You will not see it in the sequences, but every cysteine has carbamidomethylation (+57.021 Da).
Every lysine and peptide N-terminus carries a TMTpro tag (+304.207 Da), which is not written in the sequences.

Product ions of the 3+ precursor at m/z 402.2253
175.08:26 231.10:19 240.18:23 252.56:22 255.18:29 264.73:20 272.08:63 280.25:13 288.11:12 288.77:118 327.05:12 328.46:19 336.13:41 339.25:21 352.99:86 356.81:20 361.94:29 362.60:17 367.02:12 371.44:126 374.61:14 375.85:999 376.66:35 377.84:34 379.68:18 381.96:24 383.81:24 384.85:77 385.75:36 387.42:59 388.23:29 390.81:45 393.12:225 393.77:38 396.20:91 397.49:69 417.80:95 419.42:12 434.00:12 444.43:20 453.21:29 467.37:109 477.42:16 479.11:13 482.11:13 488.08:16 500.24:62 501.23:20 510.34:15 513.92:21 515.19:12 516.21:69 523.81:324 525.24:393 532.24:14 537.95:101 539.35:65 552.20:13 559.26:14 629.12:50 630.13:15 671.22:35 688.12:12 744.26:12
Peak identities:
mz,ion
175.08,y1
272.08,y2
371.44,y3
500.24,y4
288.77,b2(2+)
417.80,b4(2+)
467.37,b5(2+)
352.99,b3(2+) or y3-H2O
396.20,parent-H2O(3+)
501.23,y4 isotope
Likeliest peptide: RDEEVPR (98%)
Chemical formula: C44[13C]7H86N14[15N]2O17 | Monoisotopic mass: 1203.6532 Da | Mass error: +0.7 ppm | Intensity explained: 19% | Backbone bonds with an ion: 5 of 6 | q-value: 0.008

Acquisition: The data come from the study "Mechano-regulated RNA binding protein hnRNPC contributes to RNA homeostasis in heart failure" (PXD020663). The sample is from Homo sapiens. Enzymatic digestion was performed using trypsin. The measurements used Orbitrap Fusion Lumos as the mass spectrometer and CID for fragmentation. Fragment tolerance: 0.5 m/z.